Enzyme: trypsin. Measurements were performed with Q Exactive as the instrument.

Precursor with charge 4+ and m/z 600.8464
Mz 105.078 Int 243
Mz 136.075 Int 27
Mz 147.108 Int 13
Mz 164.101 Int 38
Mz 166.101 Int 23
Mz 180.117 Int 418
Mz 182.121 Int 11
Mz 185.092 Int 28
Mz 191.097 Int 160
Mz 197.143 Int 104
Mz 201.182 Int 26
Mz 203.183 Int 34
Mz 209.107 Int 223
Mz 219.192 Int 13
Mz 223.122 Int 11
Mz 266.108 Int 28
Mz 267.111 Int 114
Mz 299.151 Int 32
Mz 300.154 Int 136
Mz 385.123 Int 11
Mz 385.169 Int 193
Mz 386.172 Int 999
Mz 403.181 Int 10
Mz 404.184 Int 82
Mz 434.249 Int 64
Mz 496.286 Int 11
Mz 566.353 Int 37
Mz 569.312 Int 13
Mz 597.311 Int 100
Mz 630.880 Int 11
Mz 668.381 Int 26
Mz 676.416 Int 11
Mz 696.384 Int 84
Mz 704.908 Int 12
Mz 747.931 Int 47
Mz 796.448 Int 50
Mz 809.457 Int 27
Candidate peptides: {"[iTRAQ8plex]-EYVLPSFEVSLRPQK[iTRAQ8plex]": "90%"}
Modified residues: an iTRAQ 8-plex tag on the N-terminus and an iTRAQ 8-plex tag on K15
Molecular formula: C97[13C]14H178N26[15N]2O30
Monoisotopic mass: 2399.3674 Da
Error: -4.5 ppm
Intensity explained: 14%
Cleavages seen: 8 of 14
Protein match: Putative complement component c3 (C3.4, A0A3S5HYM4)
Position in protein: 223-237
Peak labels:
- y_3, 676.416
- y_7 2+, 566.353
- y_8 2+, 630.880
- y_10 2+, 747.931
- y_11 2+, 796.448
- b_1, 434.249
- b_2, 597.311
- b_3, 696.384
- b_4, 809.457
- a_2, 569.312
- a_3, 668.381
- immonium Y, 136.075